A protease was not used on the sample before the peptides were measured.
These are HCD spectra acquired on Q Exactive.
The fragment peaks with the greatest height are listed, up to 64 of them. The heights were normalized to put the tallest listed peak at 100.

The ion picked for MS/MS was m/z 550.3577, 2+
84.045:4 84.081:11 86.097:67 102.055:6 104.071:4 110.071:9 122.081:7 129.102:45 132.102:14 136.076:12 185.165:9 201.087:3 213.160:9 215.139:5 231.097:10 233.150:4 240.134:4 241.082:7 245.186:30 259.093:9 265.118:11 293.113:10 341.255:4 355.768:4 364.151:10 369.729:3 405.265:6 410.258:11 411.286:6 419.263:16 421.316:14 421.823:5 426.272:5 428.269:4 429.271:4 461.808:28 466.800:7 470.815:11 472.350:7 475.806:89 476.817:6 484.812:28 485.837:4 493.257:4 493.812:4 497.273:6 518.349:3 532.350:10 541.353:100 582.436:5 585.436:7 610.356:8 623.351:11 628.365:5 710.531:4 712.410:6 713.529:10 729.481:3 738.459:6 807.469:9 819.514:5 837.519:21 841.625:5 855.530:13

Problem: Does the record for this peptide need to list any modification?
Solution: Modifications to report: none.

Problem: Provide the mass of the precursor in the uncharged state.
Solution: The value is 1098.701 Da, the product of (m/z − 1.00728) and 2.

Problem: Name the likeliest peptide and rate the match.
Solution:
* EEKKIKVIL (0.99)

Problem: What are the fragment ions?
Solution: 541.35 [prec-H2O++]; 475.81 [b(8)-H2O++]; 86.10 [L/I immonium]; 245.19 [y(2)+]; 484.81 [b(8)++]; 837.52 [b(7)-H2O+]; 419.26 [b(7)-H2O++]; 421.32 [y(7)++]; 132.10 [y(1)+]; 855.53 [b(7)+]; 84.08 [K-NH3 immonium]; 231.10 [a(2)+]; 713.53 [y(6)+]; 259.09 [b(2)+]; 213.16 [VI internal]; 185.17 [VI-CO internal]; 610.36 [b(5)-H2O+]; 472.35 [y(4)+]; 241.08 [b(2)-H2O+]; 585.44 [y(5)+]; 497.27 [b(4)-H2O+]; 102.06 [a(1)+]; 738.46 [b(6)-H2O+]; 628.37 [b(5)+]; 841.63 [y(7)+]; 485.84 [y(8)++]; 84.05 [E-H2O immonium]; 428.27 [b(7)++]; 341.26 [IKV internal]; 369.73 [b(6)-H2O++]

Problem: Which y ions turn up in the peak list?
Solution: y1, y2, y4, y5, y6, y7 and y8.